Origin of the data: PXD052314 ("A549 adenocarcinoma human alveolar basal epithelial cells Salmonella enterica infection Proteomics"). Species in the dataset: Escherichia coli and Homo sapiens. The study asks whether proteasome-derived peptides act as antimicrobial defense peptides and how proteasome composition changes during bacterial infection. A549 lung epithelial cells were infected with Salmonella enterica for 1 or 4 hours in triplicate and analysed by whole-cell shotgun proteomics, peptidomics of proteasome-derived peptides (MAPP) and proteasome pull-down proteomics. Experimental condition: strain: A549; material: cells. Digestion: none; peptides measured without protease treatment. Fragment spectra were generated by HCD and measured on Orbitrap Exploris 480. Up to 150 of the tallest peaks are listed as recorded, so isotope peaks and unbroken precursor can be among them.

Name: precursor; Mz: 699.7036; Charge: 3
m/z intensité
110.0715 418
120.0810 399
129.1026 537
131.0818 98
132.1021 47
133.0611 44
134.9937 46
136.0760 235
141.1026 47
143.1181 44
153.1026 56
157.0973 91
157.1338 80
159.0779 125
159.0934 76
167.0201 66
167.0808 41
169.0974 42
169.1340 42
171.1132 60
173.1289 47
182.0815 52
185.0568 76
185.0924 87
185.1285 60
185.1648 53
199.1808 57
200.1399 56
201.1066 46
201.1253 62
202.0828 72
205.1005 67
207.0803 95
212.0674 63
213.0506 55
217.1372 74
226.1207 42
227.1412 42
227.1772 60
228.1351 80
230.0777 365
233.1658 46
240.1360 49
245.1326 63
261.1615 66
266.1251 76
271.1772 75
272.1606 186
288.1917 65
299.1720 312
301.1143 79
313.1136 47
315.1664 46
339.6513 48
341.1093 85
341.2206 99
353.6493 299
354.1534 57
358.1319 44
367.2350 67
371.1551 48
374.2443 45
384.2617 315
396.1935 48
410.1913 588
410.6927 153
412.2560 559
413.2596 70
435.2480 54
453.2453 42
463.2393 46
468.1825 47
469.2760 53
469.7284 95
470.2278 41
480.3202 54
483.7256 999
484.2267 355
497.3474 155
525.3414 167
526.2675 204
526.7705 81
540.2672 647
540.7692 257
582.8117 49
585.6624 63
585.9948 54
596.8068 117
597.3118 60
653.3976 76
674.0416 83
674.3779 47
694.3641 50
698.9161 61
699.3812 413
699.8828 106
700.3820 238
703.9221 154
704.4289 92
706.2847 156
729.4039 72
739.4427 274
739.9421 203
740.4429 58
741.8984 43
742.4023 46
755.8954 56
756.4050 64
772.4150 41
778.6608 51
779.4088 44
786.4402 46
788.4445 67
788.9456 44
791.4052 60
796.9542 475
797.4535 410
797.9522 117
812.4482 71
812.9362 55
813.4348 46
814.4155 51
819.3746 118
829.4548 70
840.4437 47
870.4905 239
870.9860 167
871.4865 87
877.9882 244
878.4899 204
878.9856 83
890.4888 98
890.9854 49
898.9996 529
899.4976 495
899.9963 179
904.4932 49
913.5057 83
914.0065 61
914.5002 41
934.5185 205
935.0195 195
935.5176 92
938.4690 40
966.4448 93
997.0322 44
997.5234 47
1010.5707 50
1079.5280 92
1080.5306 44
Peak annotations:
110.0715,imm. H
120.0810,imm. F
202.0828,a2
212.0674,b2-H2O
213.0506,b2-NH3
230.0777,b2
301.1143,b3
341.1093,b4-NH3
341.2206,internal-NIL
653.3976,y11^2
703.9221,y12^2
704.4289,y12^2 iso1
739.4427,y13^2
739.9421,y13^2 iso1
740.4429,y13^2 iso2
788.4445,y14-NH3^2
788.9456,y14-NH3^2 iso1
796.9542,y14^2
797.4535,y14^2 iso1
797.9522,y14^2 iso2
870.4905,y15^2
870.9860,y15^2 iso1
871.4865,y15^2 iso2
890.4888,y16-NH3^2
890.9854,y16-NH3^2 iso1
898.9996,y16^2
899.4976,y16^2 iso1
899.9963,y16^2 iso2
934.5185,y17^2
935.0195,y17^2 iso1
935.5176,y17^2 iso2
Suggested sequence: DNAGFDATNILNKLRARHA (fairly high, 90%)
Modifications: none
Molecular formula: C89H145N31O28
Monoisotopic mass: 2096.0875 Da
Precursor mass error: +0.7 ppm
Matched intensity: 31%
Bond coverage: 7 of 18
From protein: T-complex protein 1 subunit eta (CCT7, Q99832)
Residues: 451-469
Neutral mass: 2096.089 Da